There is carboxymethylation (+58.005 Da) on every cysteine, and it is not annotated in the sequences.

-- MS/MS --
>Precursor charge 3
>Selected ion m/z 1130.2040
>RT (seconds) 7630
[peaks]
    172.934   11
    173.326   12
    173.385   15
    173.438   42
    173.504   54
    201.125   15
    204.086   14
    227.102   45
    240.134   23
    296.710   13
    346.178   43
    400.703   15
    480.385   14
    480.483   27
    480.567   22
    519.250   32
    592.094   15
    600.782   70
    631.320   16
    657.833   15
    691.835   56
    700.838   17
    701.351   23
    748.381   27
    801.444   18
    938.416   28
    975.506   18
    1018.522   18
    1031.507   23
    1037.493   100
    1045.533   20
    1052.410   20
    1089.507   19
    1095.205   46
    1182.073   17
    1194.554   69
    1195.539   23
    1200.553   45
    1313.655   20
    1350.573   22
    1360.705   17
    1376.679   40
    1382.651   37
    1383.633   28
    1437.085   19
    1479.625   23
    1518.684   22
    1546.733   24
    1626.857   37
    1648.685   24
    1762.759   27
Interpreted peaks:
- y17+, 1762.759
- b8+, 938.416
- b9+ +V, 1037.493
- b9++, 519.250
- b10+ +Y, 1200.553
- b10++, 600.782
- b11+ +I, 1313.655
- b12++ +S, 700.838
- b14+ +LL, 1626.857
- y2-H2O+, 227.102
- y14-H2O+, 1479.625
- b12-H2O+, 1382.651
- b12-NH3+, 1383.633
- b12-H2O++, 691.835
- b13-H2O++, 748.381
- internal IS, 201.125
Rank 1: HLDTEVNEVYISLLPAPPDPEEEEEAAGVEP
ID confidence: low

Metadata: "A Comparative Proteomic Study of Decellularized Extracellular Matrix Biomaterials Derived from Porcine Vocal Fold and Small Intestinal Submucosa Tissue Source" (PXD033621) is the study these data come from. The analysed material came from Sus scrofa. Sample details: material: vocal fold; treatment: native (not decellularized). Proteins were cut into peptides with trypsin. The instrument used was Orbitrap Fusion.